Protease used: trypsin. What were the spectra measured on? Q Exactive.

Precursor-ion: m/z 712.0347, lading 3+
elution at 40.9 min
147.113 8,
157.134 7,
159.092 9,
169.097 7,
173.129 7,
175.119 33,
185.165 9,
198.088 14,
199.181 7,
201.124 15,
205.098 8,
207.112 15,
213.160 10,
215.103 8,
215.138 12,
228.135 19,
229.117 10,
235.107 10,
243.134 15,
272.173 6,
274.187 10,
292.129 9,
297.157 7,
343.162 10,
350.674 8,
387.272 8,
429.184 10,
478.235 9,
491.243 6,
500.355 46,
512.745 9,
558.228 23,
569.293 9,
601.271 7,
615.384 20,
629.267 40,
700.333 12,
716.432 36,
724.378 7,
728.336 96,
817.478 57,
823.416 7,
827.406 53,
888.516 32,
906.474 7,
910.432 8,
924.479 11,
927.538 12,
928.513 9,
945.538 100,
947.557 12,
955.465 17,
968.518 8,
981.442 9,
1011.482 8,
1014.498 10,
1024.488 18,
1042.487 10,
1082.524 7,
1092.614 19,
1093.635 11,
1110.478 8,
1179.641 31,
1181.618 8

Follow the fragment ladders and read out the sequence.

The 3+ precursor ion, m/z 712.0347, has neutral mass 2133.082 Da.

Here is the y series, read from the C-terminus and starting from water plus a proton (19.018):
y1 175.119: +156.101 = R
y2 274.187: +99.068 = V
y3 387.272: +113.085 = L/I
y4 500.355: +113.083 = L/I
y5 615.384: +115.029 = D
y6 716.432: +101.048 = T
y7 817.478: +101.046 = T
y8 888.516: +71.038 = A
y9 945.538: +57.022 = G
y10 1092.614: +147.076 = F
y11 1179.641: +87.027 = S
MH+ minus the last y ion: 954.45 = a gap, left open

The b series is read from the N-terminus and starts from a proton (1.007):
b ion 292.129: +291.122 = a gap (could be Q + Y, in either order)
b ion 429.184: +137.055 = H
b ion 558.228: +129.044 = E
b ion 629.267: +71.039 = A
b ion 728.336: +99.069 = V
b ion 827.406: +99.070 = V
b ion 955.465: +128.059 = Q
b ion 1042.487: +87.022 = S

Sequence with mass gaps: (291.122 Da)HEAVVQSFGATTDLLVR. Read L as L or I.

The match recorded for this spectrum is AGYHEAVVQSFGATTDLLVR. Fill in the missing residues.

- AGY: calculated 291.122, observed 291.122
The whole peptide comes to 2133.085 Da, against 2133.082 measured.

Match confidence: 99%
Ions assigned: 175.119 is y1, 185.165 is int LV-CO, 201.124 is int DL-CO, 205.098 is int FG, 207.112 is int SF-CO, 213.160 is int LV, 228.135 is int VQ, 229.117 is int DL, 235.107 is int SF, 274.187 is y2, 292.129 is b3, 387.272 is y3, 429.184 is b4, 478.235 is b9²⁺, 500.355 is y4, 512.745 is b10-H2O²⁺, 558.228 is b5, 601.271 is a6, 615.384 is y5, 629.267 is b6, 716.432 is y6, 728.336 is b7, 817.478 is y7, 827.406 is b8, 888.516 is y8, 928.513 is y9-NH3, 945.538 is y9, 955.465 is b9, 1014.498 is a10, 1024.488 is b10-H2O, 1042.487 is b10, 1092.614 is y10, 1179.641 is y11